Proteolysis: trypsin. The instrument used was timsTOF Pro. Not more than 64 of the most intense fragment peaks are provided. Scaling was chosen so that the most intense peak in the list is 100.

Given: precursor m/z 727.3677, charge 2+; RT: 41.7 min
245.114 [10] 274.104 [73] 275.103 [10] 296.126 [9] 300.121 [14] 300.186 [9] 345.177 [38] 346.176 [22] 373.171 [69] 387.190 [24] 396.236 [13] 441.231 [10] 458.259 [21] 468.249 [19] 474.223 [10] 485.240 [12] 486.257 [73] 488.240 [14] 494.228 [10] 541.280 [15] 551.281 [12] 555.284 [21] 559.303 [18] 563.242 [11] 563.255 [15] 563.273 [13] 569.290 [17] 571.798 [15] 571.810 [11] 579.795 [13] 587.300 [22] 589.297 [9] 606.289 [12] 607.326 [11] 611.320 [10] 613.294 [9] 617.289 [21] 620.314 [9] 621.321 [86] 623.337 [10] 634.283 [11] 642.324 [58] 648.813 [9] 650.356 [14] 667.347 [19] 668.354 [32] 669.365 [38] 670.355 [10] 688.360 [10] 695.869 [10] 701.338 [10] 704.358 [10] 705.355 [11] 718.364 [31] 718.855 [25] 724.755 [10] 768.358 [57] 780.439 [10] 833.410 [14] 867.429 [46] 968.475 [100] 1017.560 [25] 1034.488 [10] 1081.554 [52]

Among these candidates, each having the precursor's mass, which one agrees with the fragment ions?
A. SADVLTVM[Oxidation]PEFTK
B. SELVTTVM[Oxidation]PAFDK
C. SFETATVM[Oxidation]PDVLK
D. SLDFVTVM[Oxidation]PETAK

A. b and y ions with a match: 11 for A, 0 for B, 0 for C and 0 for D.

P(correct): 99%
What each peak is: 621.321 -> y5, 768.358 -> y6, 867.429 -> y7, 968.475 -> y8, 1081.554 -> y9, 541.280 -> y9^2, 274.104 -> b3, 373.171 -> b4, 486.257 -> b5, 587.300 -> b6, 833.410 -> b8, 704.358 -> y6-CH4SO, 1017.560 -> y9-CH4SO, 468.249 -> b5-H2O, 569.290 -> b6-H2O, 668.354 -> b7-H2O, 345.177 -> a4, 458.259 -> a5, 718.364 -> p-H2O^2, 718.855 -> p-NH3^2